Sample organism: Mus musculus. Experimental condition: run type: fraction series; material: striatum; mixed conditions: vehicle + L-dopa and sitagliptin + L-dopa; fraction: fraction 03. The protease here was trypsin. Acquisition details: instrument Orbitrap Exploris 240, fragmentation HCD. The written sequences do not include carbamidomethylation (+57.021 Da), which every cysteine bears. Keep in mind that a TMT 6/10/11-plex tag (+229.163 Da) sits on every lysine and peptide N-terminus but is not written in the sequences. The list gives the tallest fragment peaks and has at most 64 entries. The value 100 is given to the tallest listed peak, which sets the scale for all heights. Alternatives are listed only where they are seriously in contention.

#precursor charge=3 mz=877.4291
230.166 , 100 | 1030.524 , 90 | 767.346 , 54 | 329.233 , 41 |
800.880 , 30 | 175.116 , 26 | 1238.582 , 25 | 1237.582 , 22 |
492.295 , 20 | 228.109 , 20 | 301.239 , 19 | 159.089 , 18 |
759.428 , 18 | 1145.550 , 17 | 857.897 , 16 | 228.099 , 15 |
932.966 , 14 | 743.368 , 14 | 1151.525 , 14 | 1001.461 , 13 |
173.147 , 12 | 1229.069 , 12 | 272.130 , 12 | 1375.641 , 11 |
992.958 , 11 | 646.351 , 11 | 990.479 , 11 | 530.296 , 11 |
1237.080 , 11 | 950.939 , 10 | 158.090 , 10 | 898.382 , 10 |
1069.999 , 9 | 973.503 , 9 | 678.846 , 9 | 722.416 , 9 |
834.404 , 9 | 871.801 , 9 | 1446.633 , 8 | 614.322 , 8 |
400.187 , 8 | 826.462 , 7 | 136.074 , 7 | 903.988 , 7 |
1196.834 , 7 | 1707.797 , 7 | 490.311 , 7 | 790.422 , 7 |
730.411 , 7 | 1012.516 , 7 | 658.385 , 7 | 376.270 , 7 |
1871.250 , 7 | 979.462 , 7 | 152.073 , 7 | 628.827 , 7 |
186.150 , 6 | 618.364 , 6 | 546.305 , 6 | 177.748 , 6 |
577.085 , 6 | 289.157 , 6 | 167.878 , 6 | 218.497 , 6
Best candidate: VYCDMKTEN[Deamidated]GGWTVIQNR
Reliability: confident, 99%
Lower-ranked matches: none
PTMs: deamidation on N9
Error: -14.4 ppm
Matched intensity: 64%
Cleavages seen: 15 of 17
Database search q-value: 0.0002
Protein match: Fibrinogen beta chain (Fgb, Q8K0E8)
Protein's organism: Mus musculus
Neutral mass: 2629.265 Da
Order taken from the database: C3-D4, I15-Q16
Fragment assignments:
  175.116 y1
  289.157 y2
  530.296 y4
  730.411 y6
  973.503 y8
  1030.524 y9
  1145.550 y10
  1375.641 y12
  1069.999 y16^2
  1151.525 y17^2
  329.233 b1
  492.295 b2
  767.346 b4
  898.382 b5
  678.846 b7^2
  743.368 b8^2
  800.880 b9^2
  857.897 b11^2
  950.939 b12^2
  1001.461 b13^2
  158.090 y1-NH3
  272.130 y2-NH3
  400.187 y3-NH3
  1012.516 y9-H2O
  992.958 b13-NH3^2
  301.239 a1
  136.074 immonium Y
  159.089 immonium W
  230.166 intact tag